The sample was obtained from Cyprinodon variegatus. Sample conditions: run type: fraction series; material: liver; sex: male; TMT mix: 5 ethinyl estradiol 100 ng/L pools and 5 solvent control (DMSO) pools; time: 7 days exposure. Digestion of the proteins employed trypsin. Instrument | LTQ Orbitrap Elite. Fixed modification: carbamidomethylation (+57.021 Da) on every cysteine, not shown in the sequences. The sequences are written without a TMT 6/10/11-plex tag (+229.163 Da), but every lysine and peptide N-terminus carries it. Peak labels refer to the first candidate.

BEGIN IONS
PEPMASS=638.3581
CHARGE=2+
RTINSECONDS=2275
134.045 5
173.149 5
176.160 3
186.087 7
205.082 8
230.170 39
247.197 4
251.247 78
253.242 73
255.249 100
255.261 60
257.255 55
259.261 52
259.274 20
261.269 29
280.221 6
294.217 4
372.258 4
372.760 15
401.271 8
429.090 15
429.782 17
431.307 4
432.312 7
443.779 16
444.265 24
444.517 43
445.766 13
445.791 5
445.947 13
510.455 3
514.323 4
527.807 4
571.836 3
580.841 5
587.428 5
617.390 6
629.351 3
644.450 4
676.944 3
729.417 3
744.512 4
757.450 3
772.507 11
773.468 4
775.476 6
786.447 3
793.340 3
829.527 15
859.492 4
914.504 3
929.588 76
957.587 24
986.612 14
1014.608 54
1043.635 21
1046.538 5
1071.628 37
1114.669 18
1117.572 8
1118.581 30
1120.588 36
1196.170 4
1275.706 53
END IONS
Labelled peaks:
m/z 134.045: y1
m/z 205.082: y2
m/z 587.428: b1
m/z 644.450: b2
m/z 772.507: b3
m/z 829.527: b4
m/z 443.779: b5++
m/z 957.587: b6
m/z 1014.608: b7
m/z 1071.628: b8
m/z 571.836: b9++
m/z 527.807: b8-NH3++
m/z 744.512: a3
m/z 929.588: a6
m/z 986.612: a7
m/z 1043.635: a8
m/z 629.351: precursor-H2O++
m/z 1275.706: precursor
m/z 230.170: whole tag
Peptide call: KGQGGAGGAD (confidence 99%)
PTMs: only the fixed ones
Calculated monoisotopic mass: 1274.6985 Da
Share of listed intensity explained: 33%
Bonds covered: 9 of 9
Protein's organism: Cyprinodon variegatus
Specificity: one end was not made by the enzyme
Order taken from the database: none